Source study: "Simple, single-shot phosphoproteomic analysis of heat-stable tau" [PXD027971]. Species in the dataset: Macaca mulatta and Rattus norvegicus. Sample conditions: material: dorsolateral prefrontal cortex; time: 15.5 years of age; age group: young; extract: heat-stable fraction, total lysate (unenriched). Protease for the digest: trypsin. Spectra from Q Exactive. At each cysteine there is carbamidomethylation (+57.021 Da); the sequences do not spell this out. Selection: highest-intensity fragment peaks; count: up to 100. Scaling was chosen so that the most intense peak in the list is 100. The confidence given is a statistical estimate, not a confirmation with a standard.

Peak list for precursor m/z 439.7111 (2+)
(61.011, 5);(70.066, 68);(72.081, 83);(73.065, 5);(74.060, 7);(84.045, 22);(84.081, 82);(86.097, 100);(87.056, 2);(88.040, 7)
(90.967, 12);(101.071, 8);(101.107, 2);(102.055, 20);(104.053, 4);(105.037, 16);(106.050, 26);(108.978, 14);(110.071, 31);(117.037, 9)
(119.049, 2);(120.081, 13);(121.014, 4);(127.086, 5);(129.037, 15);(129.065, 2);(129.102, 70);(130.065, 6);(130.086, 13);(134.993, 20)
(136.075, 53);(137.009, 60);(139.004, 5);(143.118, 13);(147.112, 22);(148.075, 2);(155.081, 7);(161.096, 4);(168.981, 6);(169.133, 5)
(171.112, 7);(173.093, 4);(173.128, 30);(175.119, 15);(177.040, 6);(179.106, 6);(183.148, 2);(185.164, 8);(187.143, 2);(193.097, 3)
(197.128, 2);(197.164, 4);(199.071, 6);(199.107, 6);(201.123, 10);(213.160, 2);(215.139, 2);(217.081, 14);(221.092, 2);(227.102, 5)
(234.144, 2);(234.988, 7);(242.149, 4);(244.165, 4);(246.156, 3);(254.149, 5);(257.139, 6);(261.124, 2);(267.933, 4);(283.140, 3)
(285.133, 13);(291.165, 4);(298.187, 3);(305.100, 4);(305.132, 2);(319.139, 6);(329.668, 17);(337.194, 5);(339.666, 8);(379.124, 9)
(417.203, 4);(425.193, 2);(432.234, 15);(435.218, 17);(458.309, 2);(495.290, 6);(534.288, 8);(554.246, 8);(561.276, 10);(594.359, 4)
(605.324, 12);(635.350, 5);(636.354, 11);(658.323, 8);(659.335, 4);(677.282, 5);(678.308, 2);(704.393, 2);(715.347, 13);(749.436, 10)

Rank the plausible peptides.
  YGPEWAR	99%

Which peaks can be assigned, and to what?
y1+ +R = 175.119; y2+ +A = 246.156; y3+ +W = 432.234; y4+ +E = 561.276; y5+ +P = 658.323; y5++ = 329.668; y6+ +G = 715.347; b2+ +YG = 221.092; a2+ = 193.097; imm(P) = 70.066; imm(E-H2O) = 84.045; imm(E) = 102.055; imm(Y) = 136.075